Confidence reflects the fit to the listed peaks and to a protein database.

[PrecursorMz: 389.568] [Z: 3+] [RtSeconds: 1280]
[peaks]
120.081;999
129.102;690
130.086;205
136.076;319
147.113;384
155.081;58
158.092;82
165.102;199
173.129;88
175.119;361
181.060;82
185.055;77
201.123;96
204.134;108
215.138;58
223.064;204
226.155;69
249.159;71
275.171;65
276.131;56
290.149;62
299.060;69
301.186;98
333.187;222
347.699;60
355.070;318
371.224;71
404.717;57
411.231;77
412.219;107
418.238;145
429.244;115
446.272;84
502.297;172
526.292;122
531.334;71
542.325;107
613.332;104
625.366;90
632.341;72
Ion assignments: y1-H2O 129.10, y1-NH3 130.09, y1 147.11, b2 226.16, y3 301.19, y4-H2O 411.23, y4-NH3 412.22, y4 429.24, b5 526.29, y5 542.33, b6 625.37
ID: KPSVNVIQGPK
Estimated confidence: confident, 99%
Modifications: none | Elemental formula: C52H91N15O15 | Calculated mass: 1165.6819 Da | Matched intensity: 32% | Backbone bonds with an ion: 6 of 10 | Neutral mass: 1165.682 Da | Order not fixed by the main ion series: K1-P2, S3-N5, G9-P10

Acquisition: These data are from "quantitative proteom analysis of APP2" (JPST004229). This sample is of Arabidopsis thaliana origin. The study examines how Rubisco large subunit (RbcL) in Arabidopsis is processed at its N-terminus by chloroplast aminopeptidases (MetAP1C, AMPP2) and the acetyltransferase GNAT7. It asks how disrupting this pathway affects Rubisco assembly, stimulation and stability. This dataset is a quantitative proteome analysis related to AMPP2. Cleavage enzyme: trypsin. The mass spectrometer used was Orbitrap Exploris 480, with HCD as the fragmentation method.